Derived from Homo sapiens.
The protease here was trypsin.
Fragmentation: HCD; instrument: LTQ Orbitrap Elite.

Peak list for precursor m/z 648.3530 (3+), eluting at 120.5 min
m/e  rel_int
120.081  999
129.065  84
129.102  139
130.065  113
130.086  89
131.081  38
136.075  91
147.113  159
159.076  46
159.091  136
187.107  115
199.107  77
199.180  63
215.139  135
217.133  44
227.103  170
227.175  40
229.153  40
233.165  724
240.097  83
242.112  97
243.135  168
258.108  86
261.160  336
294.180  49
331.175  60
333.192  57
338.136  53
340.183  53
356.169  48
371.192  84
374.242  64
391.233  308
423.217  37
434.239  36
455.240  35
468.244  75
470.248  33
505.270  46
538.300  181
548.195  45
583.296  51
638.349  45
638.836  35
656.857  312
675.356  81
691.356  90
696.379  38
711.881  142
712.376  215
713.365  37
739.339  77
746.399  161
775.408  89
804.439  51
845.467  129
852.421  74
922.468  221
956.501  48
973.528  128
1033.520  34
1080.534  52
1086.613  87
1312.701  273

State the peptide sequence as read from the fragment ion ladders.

Precursor m/z 648.3530 at 3+ works out to 1942.037 Da neutral mass.

y series, reading in from the C-terminus, initial value water plus a proton (19.018):
y1 147.113: +128.095 = K
y2 294.180: +147.067 = F
y3 391.233: +97.053 = P
y4 538.300: +147.067 = F
y5 675.356: +137.056 = H
y6 746.399: +71.043 = A
y7 845.467: +99.068 = V
y8 973.528: +128.061 = Q
y9 1086.613: +113.085 = L/I
y11 1312.701: +226.088 = perhaps E + P (order unknown)
From: last y ion; to: whole peptide (MH+); difference: 630.34 = residues left unassigned

Beginning at a proton (1.007), read the b ions from the N-terminus:
b2 261.160: +260.153 = perhaps F + L/I (order unknown)
b3 374.242: +113.082 = L/I

Given the precursor mass, the b ion at 374.242 and the y ion at 1312.701 break bonds that are 257.11 apart: perhaps A + W, or E + Q (order unknown)

Result: <260.153>L<257.11><226.088>LQVAHFPFK, incomplete where a mass is shown. Read L as L or I.

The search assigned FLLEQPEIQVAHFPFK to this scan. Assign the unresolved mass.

260.153: FL, 260.152 by calculation
257.11: EQ, 257.101 by calculation
226.088: PE, 226.095 by calculation
Calculated mass 1942.035 Da; observed 1942.037 Da.

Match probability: 99%
Fragment annotation: {"imm F": 120.08, "y1-H2O": 129.10, "y1-NH3": 130.09, "y1": 147.11, "int(PE-CO)": 199.11, "int(LL-CO)": 199.18, "int(LE-CO)": 215.14, "int(PE)": 227.10, "int(LL)": 227.18, "a2": 233.17, "int(EQ-H2O)": 240.10, "int(LE)": 243.14, "int(EQ)": 258.11, "b2": 261.16, "y2": 294.18, "int(AHF)": 356.17, "int(LEQ)": 371.19, "b3": 374.24, "y3": 391.23, "int(VAHF)": 455.24, "int(LEQP)": 468.24, "y4": 538.30, "int(PEIQVA)": 638.35, "y11++": 656.86, "y5": 675.36, "y12-H2O++": 711.88, "y12-NH3++": 712.38, "y6": 746.40, "y7": 845.47, "y8-NH3": 956.50, "y8": 973.53, "y9": 1086.61, "y11": 1312.70}